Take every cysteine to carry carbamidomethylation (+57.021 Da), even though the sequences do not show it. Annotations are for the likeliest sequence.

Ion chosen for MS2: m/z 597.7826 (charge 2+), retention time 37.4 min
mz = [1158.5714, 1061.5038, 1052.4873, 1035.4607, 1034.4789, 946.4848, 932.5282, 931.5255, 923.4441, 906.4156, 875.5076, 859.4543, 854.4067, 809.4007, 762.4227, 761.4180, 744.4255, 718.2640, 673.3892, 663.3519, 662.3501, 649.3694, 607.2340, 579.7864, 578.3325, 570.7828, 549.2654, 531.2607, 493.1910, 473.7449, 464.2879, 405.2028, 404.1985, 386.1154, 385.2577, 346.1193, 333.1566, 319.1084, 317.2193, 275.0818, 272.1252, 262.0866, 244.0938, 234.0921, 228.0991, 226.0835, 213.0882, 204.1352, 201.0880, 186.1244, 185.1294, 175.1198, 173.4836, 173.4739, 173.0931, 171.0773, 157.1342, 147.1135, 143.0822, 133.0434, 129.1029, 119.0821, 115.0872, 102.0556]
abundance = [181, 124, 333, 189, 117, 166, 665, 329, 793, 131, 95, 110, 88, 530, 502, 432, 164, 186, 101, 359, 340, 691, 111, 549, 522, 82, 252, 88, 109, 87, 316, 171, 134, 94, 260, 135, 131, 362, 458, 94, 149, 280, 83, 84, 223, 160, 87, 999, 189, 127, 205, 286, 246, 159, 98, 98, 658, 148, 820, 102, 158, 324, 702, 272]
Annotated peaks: 147.1135 [y1 +K] | 204.1352 [y2 +G] | 317.2193 [y3 +L] | 464.2879 [y4 +F] | 578.3325 [y5 +N] | 649.3694 [y6 +A] | 809.4007 [y7 +C] | 405.2028 [y7++] | 923.4441 [y8 +N] | 1052.4873 [y9 +E] | 143.0822 [b2 +AA] | 272.1252 [b3 +E] | 129.1029 [y1-H2O] | 186.1244 [y2-H2O] | 906.4156 [y8-NH3] | 1034.4789 [y9-H2O] | 1035.4607 [y9-NH3] | 115.0872 [a2] | 173.0931 [internal AE-CO] | 201.0880 [internal AE] | 226.0835 [internal EN-H2O] | 244.0938 [internal EN] | 275.0818 [internal NC] | 333.1566 [internal ANF] | 346.1193 [internal NCA] | 493.1910 [internal CANF] | 102.0556 [imm E] | 133.0434 [imm C(cam)]
Call: AAENCANFLGK - 99%
Modifications: only the fixed ones | Chemical formula: C50H79N15O17S | Monoisotopic mass: 1193.5499 Da | Cleavages seen: 9 of 10 | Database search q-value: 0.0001 | Organism: Nitratidesulfovibrio vulgaris | Observed mass: 1193.551 Da
Probable co-eluting peptide: TCGIVLATSDR (2+, m/z 596.80): 175.1198 [y1] | 262.0866 [b2] | 319.1084 [b3] | 531.2607 [b5] | 549.2654 [y5] | 662.3501 [y6] | 761.4180 [y7] | 931.5255 [y9]

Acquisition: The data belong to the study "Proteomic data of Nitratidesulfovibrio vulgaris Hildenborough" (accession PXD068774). Material from Nitratidesulfovibrio vulgaris str. Hildenborough was analysed. Experimental condition: strain: Hildenborough DSM 644; material: whole cell pellet; treatment: no sulfamethoxazole; dose: 0 µM; medium: hydrogen, acetate, sulfate; time: day 31, late stationary phase; extract: tryptic digest of crude extract. The sample was digested using trypsin. MS instrument: Orbitrap Fusion | fragmentation: HCD.